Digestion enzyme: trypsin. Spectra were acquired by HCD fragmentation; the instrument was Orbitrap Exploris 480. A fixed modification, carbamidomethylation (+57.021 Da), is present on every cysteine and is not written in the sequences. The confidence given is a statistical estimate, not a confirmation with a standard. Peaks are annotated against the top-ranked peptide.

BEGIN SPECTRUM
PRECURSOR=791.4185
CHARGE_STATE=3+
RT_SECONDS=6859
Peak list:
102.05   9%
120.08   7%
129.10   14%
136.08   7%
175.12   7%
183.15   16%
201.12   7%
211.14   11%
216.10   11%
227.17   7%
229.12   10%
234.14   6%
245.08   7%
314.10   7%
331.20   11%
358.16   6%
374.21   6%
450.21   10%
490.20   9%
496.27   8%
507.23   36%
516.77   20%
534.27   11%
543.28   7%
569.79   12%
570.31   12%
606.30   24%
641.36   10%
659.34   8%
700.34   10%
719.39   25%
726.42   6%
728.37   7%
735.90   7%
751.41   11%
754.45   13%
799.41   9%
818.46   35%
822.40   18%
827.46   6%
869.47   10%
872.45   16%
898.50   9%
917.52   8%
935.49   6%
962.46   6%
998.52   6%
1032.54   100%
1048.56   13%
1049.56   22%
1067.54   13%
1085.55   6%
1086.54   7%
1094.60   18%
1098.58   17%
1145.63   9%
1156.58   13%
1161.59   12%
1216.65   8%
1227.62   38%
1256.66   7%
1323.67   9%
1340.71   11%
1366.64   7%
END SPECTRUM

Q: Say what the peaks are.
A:
| m/z | ion |
|---|---|
| 234.14 | y2 +SK |
| 496.27 | y4 +YV |
| 659.34 | y5 +Y |
| 822.40 | y6 +Y |
| 935.49 | y7 +I |
| 1032.54 | y8 +P |
| 516.77 | y8^2 |
| 1145.63 | y9 +L |
| 1216.65 | y10 +A |
| 641.36 | b6 |
| 754.45 | b7 +L |
| 869.47 | b8 +D |
| 998.52 | b9 +E |
| 1085.55 | b10 +S |
| 543.28 | b10^2 |
| 1156.58 | b11 +A |
| 1227.62 | b12 +A |
| 1340.71 | b13 +L |
| 719.39 | b14^2 +P |
| 129.10 | y1-18 |
| 1067.54 | b10-18 |
| 534.27 | b10-18^2 |
| 569.79 | b11-18^2 |
| 1323.67 | b13-17 |
| 183.15 | internal LP-28 |
| 201.12 | internal LD-28 |
| 211.14 | internal LP |
| 229.12 | internal LD |
| 245.08 | internal DE |
| 358.16 | internal LDE |
| 374.21 | internal PIY |
| 490.20 | internal YYY |
| 700.34 | internal PIYYY |
| 799.41 | internal PIYYYV |
| 102.05 | E immonium |
| 136.08 | Y immonium |

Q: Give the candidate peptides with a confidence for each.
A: KAEQLALDESAALPIYYYVSK
Confidence: almost certain
Alternative assignments: none
Another precursor seems to contribute: AALKDAGVTAAEIDEVVLVGGMSR, charge 3, m/z 791.42; its peaks: y1 175.12, y4 450.21, y5 507.23, y6 606.30, y8 818.46, b9 827.46, b10 898.50, y9 917.52, b12 1098.58, y11 1161.59